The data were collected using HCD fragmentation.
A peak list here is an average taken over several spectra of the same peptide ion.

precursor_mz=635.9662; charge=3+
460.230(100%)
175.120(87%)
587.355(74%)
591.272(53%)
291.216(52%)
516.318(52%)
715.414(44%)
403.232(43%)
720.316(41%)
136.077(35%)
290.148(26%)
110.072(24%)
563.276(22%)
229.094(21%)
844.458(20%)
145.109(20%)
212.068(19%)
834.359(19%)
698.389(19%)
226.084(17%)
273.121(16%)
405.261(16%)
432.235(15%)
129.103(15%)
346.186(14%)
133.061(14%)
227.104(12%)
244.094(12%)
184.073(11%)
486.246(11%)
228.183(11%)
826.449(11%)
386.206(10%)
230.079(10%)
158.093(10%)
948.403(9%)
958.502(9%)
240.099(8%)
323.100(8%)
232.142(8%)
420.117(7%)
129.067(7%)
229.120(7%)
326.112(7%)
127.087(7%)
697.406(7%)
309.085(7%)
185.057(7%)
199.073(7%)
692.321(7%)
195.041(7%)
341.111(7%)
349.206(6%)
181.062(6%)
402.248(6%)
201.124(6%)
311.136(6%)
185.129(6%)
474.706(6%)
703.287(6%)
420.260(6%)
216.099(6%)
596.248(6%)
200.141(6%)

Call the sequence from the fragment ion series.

From precursor m/z 635.9662 and charge 3+, the neutral mass comes to 1904.877 Da.

The y series is read from the C-terminus and starts from water plus a proton (19.018):
y1 175.120: +156.102 = R
y2 290.148: +115.028 = D
y3 403.232: +113.084 = L/I
y4 516.318: +113.086 = L/I
y5 587.355: +71.037 = A
y6 715.414: +128.059 = Q
y7 844.458: +129.044 = E
y8 958.502: +114.044 = N
Last y ion to whole peptide (MH+): 947.38 = unidentified residues

The b series goes from the N-terminus, and its starting value is a proton (1.007):
b1 232.142: +231.135 = S with the terminal +144.10
b2 346.186: +114.044 = N
b3 460.230: +114.044 = N
b4 591.272: +131.042 = M
b5 720.316: +129.044 = E
b6 834.359: +114.043 = N
b7 948.403: +114.044 = N

The match is [+144.1021]-SNNMENNNEQALLDR (calculated mass 1904.877 Da). These steps cannot tell L from I.

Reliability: firm
Peak identities: y1 +R 175.120 | y2 +D 290.148 | y3 +L 403.232 | y4 +L 516.318 | y5 +A 587.355 | y6 +Q 715.414 | y7 +E 844.458 | y8 +N 958.502 | b1 +[+144.1021]-S 232.142 | b2 +N 346.186 | b3 +N 460.230 | b4 +M 591.272 | b5 +E 720.316 | b6 +N 834.359 | b7 +N 948.403 | y1-17 158.093 | y2-17 273.121 | y3-17 386.206 | y6-18 697.406 | y6-17 698.389 | y6-18^2 349.206 | y7-18 826.449 | b5-17 703.287 | a3 432.235 | a4 563.276 | a5 692.321 | int AL 185.129 | int LD-28 201.124 | int EN-28 216.099 | int EN-18 226.084 | int NN 229.094 | int LD 229.120 | int EN 244.094 | whole tag 145.109